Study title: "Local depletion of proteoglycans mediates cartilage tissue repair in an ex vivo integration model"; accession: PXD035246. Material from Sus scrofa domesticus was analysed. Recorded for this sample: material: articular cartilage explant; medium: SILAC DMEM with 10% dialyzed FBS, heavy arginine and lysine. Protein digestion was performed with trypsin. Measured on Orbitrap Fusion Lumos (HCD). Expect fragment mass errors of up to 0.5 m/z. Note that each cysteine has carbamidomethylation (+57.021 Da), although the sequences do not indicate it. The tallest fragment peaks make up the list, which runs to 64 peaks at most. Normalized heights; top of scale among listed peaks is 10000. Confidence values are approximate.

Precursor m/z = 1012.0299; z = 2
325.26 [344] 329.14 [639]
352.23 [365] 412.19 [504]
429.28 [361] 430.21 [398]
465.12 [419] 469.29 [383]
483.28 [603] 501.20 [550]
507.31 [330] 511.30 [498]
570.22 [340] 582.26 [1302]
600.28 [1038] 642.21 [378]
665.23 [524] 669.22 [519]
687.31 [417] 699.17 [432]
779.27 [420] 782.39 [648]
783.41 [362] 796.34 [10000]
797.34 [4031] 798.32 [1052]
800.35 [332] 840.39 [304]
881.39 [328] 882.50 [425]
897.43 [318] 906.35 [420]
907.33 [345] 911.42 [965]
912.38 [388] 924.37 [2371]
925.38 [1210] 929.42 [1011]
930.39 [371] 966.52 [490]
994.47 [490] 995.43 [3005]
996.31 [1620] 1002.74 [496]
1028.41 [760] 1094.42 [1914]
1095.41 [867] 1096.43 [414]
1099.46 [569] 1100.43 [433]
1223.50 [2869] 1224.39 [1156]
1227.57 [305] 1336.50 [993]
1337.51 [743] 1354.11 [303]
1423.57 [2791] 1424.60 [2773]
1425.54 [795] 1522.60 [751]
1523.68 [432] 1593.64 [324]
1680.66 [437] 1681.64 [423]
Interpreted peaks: {"329.14": "y3", "412.19": "b5-H2O", "430.21": "b5", "483.28": "b6-H2O", "501.20": "b6", "582.26": "b7-H2O", "600.28": "b7", "642.21": "y6", "669.22": "b8-H2O", "687.31": "b8", "699.17": "y7", "779.27": "y8-NH3", "782.39": "b9-H2O", "783.41": "b9-H2O isotope", "796.34": "y8", "797.34": "y8 isotope", "800.35": "b9", "897.43": "y18^2", "906.35": "y9-H2O", "911.42": "b10-H2O", "912.38": "b10-H2O isotope", "924.37": "y9", "925.38": "y9 isotope", "929.42": "b10", "930.39": "b10 isotope", "995.43": "y10", "996.31": "y10 isotope", "1028.41": "b11", "1094.42": "y11", "1095.41": "y11 isotope", "1099.46": "b12", "1100.43": "b12 isotope", "1223.50": "y12", "1224.39": "y12 isotope", "1227.57": "b13", "1336.50": "y13", "1337.51": "y13 isotope", "1423.57": "y14", "1424.60": "y14 isotope", "1593.64": "y16"}
Putative peptide: AASISAVSLEVAQPGPSEGPR
Confidence: 0.99
Mods: none
Chemical formula: C86H143N25O31
Explained intensity: 82%
Cleavages seen: 13 of 20
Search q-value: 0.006
Measured neutral mass: 2022.045 Da
Specificity: one end was not made by the enzyme